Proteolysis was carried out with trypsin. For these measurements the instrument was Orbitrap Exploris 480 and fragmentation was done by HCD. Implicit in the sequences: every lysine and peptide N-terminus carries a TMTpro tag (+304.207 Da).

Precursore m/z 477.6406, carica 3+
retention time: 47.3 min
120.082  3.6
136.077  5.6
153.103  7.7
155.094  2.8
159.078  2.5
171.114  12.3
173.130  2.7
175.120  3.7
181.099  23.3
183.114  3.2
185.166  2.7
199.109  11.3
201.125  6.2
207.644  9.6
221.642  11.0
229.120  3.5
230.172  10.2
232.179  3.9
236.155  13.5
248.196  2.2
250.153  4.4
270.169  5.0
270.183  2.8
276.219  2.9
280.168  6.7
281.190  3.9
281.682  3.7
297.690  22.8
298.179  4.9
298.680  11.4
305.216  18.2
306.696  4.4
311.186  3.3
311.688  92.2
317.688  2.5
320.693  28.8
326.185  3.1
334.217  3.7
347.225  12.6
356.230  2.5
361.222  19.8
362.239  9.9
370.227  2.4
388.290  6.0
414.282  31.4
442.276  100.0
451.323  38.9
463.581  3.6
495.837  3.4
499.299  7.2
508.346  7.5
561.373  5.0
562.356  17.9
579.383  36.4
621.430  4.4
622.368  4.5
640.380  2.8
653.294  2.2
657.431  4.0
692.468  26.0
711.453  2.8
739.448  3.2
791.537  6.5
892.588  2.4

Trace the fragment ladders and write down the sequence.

The precursor appears at m/z 477.6406 with charge 3+; its neutral mass is 1429.900 Da.

Take water plus a proton (19.018) as the start and read the y series from the C-terminus:
y1 451.323: +432.305 = K(+304.21)
y2 579.383: +128.060 = Q
y3 692.468: +113.085 = L/I
y4 791.537: +99.069 = V
y5 892.588: +101.051 = T
Step from the final y ion to the whole peptide (MH+): 538.32 = a gap consistent with A + Y, or F + S, or H + P, after taking off the terminal +304.21

b ladder, starting at 1.007 for a proton, read from the N-terminus:
b1 442.276: +441.269 = H with the terminal +304.21
b3 640.380: +198.104 = a gap consistent with P + T
b4 739.448: +99.068 = V
Final b -> MH+ less water: 673.45 = an open gap

Joining the ladders at b 442.276 and y 892.588: 97.05 = P

The matching sequence is HPTVLQK, which has a calculated mass of 1429.890 Da. The steps do not tell L from I, so the letters chosen there are not shown by the ladders.

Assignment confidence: secure
Fragment annotation:
y1 451.32
y2 579.38
y3 692.47
y4 791.54
y5 892.59
b1 442.28
b1^2 221.64
b2^2 270.17
b3 640.38
b3^2 320.69
b4 739.45
b4^2 370.23
y2-H2O 561.37
y2-NH3 562.36
y2-NH3^2 281.68
b3-H2O 622.37
b3-H2O^2 311.69
b4-H2O^2 361.22
a1 414.28
a4 711.45
PT-CO internal 171.11
TV-CO internal 173.13
PT-H2O internal 181.10
TV-H2O internal 183.11
PT internal 199.11
TV internal 201.13
PTV-H2O internal 280.17
PTV internal 298.18
intact tag 305.22